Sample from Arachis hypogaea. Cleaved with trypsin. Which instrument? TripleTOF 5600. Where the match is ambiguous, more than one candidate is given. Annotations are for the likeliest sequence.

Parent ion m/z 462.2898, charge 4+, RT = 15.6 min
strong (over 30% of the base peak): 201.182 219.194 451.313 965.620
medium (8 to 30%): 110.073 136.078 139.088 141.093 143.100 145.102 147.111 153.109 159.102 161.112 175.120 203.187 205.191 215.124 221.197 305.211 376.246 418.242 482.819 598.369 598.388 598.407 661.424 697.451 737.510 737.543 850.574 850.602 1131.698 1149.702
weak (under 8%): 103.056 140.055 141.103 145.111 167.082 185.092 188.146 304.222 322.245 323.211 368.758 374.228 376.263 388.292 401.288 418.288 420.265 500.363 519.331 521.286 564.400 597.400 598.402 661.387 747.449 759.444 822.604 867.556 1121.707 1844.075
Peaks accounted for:
451.31	y1 +K[iTRAQ8plex]
598.39	y2 +F
697.45	y3 +V
737.51	b1 +[iTRAQ8plex]-K[iTRAQ8plex]
850.60	b2 +L
965.62	b3 +D
1149.70	b5 +PS
1131.70	b5-H2O
822.60	a2
1121.71	a5
305.21	whole tag
Proposed sequence: [iTRAQ8plex]-K[iTRAQ8plex]LDPSVFK[iTRAQ8plex], probability 0.99
Mods: an iTRAQ 8-plex tag on the N-terminus, an iTRAQ 8-plex tag on K1 and an iTRAQ 8-plex tag on K8 | Calculated mass: 1845.1492 Da | Backbone bonds with an ion: 6 of 7 | Observed mass: 1845.130 Da | Order taken from the database: P4-S5